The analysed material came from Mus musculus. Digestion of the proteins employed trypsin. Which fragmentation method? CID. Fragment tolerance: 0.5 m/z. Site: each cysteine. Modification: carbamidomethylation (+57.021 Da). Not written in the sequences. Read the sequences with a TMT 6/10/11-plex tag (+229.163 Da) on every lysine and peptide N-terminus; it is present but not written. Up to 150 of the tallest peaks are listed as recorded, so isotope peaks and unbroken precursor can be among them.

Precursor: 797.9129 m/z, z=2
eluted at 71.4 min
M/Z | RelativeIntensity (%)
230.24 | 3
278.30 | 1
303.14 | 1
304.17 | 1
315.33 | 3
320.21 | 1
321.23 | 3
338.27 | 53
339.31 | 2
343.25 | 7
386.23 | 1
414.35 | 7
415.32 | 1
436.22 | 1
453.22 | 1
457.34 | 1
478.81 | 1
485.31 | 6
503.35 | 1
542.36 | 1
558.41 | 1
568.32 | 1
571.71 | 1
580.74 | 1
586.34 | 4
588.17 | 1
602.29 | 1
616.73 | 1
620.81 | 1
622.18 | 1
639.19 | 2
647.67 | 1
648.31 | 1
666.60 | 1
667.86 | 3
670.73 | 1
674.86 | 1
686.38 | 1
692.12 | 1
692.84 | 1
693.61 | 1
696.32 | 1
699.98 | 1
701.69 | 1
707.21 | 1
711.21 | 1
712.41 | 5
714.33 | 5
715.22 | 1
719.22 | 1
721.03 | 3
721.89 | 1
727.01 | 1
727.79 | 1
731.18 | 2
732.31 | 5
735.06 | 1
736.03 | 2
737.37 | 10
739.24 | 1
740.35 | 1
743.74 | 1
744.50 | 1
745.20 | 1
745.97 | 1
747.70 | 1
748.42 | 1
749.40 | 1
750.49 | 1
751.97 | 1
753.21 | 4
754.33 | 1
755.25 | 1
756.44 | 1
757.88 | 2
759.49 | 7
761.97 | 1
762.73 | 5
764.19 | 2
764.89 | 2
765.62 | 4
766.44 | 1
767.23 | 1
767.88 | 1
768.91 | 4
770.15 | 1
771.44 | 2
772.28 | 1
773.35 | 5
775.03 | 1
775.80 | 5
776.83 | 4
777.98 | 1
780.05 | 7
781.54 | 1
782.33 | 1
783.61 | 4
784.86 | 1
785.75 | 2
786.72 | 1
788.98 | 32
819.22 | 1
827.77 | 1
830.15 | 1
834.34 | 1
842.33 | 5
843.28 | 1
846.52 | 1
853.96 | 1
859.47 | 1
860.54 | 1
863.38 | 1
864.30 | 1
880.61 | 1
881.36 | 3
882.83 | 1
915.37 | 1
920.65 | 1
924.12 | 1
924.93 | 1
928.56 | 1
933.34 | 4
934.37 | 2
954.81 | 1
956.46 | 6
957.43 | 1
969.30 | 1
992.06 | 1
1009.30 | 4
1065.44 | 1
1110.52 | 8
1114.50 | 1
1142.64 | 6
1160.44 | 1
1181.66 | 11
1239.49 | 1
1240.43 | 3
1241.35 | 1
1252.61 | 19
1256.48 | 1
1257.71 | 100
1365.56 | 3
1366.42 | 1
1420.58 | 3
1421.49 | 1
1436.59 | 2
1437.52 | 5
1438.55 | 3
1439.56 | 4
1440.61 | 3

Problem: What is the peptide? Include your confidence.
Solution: LAATQQNWDYR
Match confidence: 99%

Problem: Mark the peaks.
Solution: 315.33: a1, 321.23: y2-NH3, 338.27: y2, 343.25: b1, 414.35: b2, 415.32: b2+i, 485.31: b3, 586.34: b4, 639.19: y4, 714.33: b5, 715.22: b5+i, 753.21: y5, 754.33: y5+i, 788.98: precursor-H2O(2+), 881.36: y6, 956.46: b7, 957.43: b7+i, 1110.52: y8, 1142.64: b8, 1181.66: y9, 1252.61: y10, 1257.71: b9, 1420.58: b10, 1421.49: b10+i

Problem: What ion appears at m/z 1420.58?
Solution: The peak at m/z 1420.58 belongs to b10, i.e. the first 10 residues (LAATQQNWDY), charge 1+.

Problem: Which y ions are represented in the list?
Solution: y2, y4, y5, y6, y8, y9 and y10.